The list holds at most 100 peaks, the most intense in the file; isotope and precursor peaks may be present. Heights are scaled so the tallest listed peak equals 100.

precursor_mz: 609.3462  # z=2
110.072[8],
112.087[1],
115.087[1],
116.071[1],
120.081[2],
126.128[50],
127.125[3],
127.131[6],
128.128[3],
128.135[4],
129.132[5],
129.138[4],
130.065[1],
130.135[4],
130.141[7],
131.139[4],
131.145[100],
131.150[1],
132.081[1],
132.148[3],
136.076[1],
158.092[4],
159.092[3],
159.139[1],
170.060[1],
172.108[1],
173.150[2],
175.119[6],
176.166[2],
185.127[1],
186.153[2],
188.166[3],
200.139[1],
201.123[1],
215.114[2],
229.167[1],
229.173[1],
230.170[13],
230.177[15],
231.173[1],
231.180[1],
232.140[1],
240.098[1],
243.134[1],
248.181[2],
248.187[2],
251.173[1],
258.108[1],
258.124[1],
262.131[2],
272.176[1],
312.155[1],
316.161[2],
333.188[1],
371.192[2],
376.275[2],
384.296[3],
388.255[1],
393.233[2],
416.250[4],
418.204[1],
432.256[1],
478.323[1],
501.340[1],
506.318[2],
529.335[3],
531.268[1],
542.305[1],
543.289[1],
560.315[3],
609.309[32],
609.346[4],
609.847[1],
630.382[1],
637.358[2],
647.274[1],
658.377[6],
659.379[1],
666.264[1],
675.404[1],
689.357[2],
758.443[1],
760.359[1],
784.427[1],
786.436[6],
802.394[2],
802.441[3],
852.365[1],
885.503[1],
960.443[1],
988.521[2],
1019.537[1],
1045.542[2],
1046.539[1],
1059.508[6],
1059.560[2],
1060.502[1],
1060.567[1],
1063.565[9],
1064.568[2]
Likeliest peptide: [+229.1629]-WIEQVTGR
Assignment confidence: near certain
Other contenders: none
PTMs: a TMT 6/10/11-plex tag on the N-terminus; Molecular formula: C52[13C]4H89N14[15N]O15; Backbone bonds with an ion: 7 of 7; Measured neutral mass: 1216.678 Da; Residues the ladder does not order: none
Peak annotations:
| m/z | ion |
|---|---|
| 112.087 | immonium R-NH3 |
| 126.128 | tag reporter |
| 127.125 | tag reporter |
| 127.131 | tag reporter |
| 128.128 | tag reporter |
| 128.135 | tag reporter |
| 129.132 | tag reporter |
| 129.138 | tag reporter |
| 130.135 | tag reporter |
| 130.141 | tag reporter |
| 131.139 | tag reporter |
| 131.145 | tag reporter |
| 131.150 | tag reporter |
| 132.148 | tag reporter M+1 |
| 158.092 | y1-NH3 |
| 159.092 | immonium W |
| 175.119 | y1 |
| 215.114 | y2-NH3 |
| 230.170 | whole tag |
| 231.173 | whole tag M+1 |
| 232.140 | y2 |
| 316.161 | y3-NH3 |
| 333.188 | y3 |
| 371.192 | int. IEQ |
| 388.255 | a1 |
| 416.250 | b1 |
| 432.256 | y4 |
| 501.340 | a2 |
| 529.335 | b2 |
| 542.305 | y5-H2O |
| 543.289 | y5-NH3 |
| 560.315 | y5 |
| 609.346 | prec^2 |
| 609.847 | prec^2 M+1 |
| 630.382 | a3 |
| 658.377 | b3 |
| 659.379 | b3 M+1 |
| 689.357 | y6 |
| 758.443 | a4 |
| 784.427 | y7-H2O |
| 786.436 | b4 |
| 802.441 | y7 |
| 885.503 | b5 |

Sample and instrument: Organism of origin: Homo sapiens. Sample details: run type: fraction series; material: cells; fraction: 5. Proteins were subjected to digestion with trypsin. Fragmentation: HCD; instrument: Q Exactive HF.